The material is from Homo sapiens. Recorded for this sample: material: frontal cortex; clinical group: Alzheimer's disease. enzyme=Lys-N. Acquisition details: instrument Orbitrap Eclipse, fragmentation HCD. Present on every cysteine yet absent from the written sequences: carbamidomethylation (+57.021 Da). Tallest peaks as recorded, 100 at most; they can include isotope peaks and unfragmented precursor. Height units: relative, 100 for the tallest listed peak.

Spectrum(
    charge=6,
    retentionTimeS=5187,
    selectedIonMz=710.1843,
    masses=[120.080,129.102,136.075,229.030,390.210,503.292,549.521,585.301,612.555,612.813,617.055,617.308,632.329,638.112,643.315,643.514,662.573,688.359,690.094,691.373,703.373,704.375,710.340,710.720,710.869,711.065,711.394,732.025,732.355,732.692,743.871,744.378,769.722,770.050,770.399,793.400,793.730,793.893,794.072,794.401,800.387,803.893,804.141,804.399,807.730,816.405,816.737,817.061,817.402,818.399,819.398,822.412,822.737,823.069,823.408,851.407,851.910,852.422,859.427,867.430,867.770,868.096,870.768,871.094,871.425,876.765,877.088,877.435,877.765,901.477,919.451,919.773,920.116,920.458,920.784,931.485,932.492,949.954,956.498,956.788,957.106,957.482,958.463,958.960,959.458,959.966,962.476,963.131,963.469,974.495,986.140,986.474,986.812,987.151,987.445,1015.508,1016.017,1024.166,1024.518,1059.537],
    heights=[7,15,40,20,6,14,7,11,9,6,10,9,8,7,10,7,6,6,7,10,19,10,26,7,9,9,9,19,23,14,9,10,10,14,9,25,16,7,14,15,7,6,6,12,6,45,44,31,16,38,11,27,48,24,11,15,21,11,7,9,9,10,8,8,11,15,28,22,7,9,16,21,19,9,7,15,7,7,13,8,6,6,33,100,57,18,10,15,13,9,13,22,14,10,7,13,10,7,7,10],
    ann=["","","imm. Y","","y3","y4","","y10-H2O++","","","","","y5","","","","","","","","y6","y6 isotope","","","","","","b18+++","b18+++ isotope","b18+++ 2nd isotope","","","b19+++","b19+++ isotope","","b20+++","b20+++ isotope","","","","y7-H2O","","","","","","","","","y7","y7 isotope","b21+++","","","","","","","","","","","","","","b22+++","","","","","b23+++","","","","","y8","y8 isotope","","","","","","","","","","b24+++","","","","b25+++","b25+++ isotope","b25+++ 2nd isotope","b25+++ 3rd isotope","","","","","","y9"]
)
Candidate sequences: {"KDSLERQRSELEDRHQADIASYQEAIQQLDAELRNT": "fairly confident, 90%"}
Mods: none; Precursor mass error: -5.5 ppm; Bonds covered: 15 of 35; Protein match: Neurofilament heavy polypeptide (NEFH, P12036); Protein positions: 339-374; Organism: Homo sapiens; Residues whose order the peaks leave open: K1-D18, I26-Q27, R34-T36